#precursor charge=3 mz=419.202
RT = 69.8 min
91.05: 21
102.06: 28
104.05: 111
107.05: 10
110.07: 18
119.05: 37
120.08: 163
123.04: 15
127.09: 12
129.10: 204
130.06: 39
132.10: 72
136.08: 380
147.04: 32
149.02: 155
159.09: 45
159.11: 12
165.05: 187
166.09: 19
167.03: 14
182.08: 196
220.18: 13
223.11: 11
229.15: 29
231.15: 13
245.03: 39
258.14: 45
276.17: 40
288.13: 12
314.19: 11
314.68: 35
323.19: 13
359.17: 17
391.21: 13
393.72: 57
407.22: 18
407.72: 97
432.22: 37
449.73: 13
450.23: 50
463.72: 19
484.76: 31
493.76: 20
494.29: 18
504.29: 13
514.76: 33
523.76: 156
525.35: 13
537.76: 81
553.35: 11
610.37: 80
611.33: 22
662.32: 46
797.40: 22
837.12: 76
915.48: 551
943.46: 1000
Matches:
- RSDRLWEMY (99%)
Modified residues: none; Theoretical neutral mass: 1254.5815 Da; Matched intensity: 59%; Bond coverage: 6 of 8; Taxon: Homo sapiens; Neutral mass: 1254.584 Da; Residues whose order the peaks leave open: R1-D3
Annotated peaks:
imm(E): 102.06
imm(M): 104.05
imm(Y): 136.08
imm(W): 159.09
y1: 182.08
b4++: 258.14
b5++: 314.68
b3: 359.17
b6++: 407.72
b7-NH3++: 463.72
b8++: 537.76
b5-NH3: 611.33
b6-NH3: 797.40
a7: 915.48
b7: 943.46

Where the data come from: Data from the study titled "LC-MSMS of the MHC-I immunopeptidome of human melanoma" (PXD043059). The biological material was derived from Homo sapiens. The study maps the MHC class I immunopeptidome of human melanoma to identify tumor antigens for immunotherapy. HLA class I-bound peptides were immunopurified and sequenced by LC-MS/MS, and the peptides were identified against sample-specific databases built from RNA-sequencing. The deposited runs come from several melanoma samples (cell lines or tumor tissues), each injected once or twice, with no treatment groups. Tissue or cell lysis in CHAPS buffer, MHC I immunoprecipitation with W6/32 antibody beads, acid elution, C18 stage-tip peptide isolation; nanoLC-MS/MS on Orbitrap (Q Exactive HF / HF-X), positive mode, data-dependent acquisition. The sample: extract: MHC class I immunoprecipitated peptides. Enzyme field: none; sample not digested.